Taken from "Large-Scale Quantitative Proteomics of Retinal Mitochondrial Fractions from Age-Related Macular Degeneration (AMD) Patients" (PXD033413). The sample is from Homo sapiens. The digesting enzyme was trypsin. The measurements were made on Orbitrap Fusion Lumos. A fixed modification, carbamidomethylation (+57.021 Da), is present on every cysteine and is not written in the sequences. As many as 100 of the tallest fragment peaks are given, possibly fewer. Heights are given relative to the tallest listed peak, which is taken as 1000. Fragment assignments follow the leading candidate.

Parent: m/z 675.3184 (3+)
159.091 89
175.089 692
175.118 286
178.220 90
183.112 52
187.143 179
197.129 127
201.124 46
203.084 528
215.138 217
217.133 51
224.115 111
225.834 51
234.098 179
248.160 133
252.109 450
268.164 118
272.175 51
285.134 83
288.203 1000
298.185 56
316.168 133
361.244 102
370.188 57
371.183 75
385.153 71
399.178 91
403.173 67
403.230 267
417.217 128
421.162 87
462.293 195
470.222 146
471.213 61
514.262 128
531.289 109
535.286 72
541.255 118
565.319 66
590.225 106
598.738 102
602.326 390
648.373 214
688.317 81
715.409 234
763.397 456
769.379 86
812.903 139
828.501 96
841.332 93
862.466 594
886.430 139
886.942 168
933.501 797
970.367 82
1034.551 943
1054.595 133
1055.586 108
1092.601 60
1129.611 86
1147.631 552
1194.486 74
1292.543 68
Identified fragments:
m/z 175.118: y1
m/z 288.203: y2
m/z 403.230: y3
m/z 531.289: y4
m/z 602.326: y5
m/z 715.409: y6
m/z 828.501: y7
m/z 1054.595: y9
m/z 886.942: y15 2+
m/z 252.109: b3
m/z 399.178: b4
m/z 470.222: b5
m/z 541.255: b6
m/z 688.317: b7
m/z 841.332: b8
m/z 421.162: b8 2+
m/z 970.367: b9
m/z 598.738: b11 2+
m/z 514.262: y4-NH3
m/z 234.098: b3-H2O
m/z 224.115: a3
m/z 371.183: a4
Best match: GGHFAAFEEPELLAQDIR and an aluminium ion in place of three protons (+23.958 Da), position not fixed by the fragments, 0.90
Protein match: Epoxide hydrolase 1 (EPHX1, P07099)
Protein positions: 429-446